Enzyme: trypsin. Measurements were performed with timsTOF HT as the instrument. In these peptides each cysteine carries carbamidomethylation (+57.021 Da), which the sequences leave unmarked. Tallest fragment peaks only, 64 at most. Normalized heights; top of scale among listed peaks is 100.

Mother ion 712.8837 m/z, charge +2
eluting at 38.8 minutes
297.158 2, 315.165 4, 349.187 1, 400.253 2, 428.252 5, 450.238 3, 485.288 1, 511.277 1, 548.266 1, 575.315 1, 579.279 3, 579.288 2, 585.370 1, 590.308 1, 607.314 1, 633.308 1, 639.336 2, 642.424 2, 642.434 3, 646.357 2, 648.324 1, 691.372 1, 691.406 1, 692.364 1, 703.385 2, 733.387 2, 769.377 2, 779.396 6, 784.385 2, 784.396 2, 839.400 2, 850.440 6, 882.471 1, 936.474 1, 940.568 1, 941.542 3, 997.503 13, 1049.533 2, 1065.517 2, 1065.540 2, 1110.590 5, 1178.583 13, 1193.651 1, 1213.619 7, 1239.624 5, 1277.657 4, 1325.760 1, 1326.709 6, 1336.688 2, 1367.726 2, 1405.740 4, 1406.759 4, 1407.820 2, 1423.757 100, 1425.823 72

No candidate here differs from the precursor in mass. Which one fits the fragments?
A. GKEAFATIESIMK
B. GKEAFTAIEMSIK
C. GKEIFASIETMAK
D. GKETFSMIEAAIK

Best fit: C

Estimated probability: 0.99
Assigned peaks:
mz,ion
297.158,b3-H2O
315.165,b3
349.187,y3
400.253,a4
428.252,b4
450.238,y4
575.315,b5
579.279,y5
646.357,b6
692.364,y6
733.387,b7
779.396,y7
850.440,y8
997.503,y9
1110.590,y10
1239.624,y11
1367.726,y12